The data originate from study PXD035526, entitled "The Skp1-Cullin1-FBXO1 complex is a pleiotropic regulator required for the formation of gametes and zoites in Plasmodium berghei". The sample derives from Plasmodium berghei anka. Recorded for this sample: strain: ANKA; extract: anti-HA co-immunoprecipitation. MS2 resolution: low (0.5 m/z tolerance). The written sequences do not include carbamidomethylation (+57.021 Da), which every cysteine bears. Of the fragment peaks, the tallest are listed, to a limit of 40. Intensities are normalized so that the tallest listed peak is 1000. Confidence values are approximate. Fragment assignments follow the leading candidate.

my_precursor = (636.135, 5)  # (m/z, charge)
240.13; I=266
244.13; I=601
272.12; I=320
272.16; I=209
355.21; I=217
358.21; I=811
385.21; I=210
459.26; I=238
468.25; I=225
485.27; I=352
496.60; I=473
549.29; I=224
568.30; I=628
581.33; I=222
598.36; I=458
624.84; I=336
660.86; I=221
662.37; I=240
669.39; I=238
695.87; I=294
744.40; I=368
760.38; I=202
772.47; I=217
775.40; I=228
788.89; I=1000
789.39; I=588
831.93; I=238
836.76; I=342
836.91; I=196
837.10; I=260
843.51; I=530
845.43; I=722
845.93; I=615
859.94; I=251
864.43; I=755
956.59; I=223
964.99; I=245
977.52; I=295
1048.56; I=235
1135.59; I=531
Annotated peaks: -
Interpretation: unknown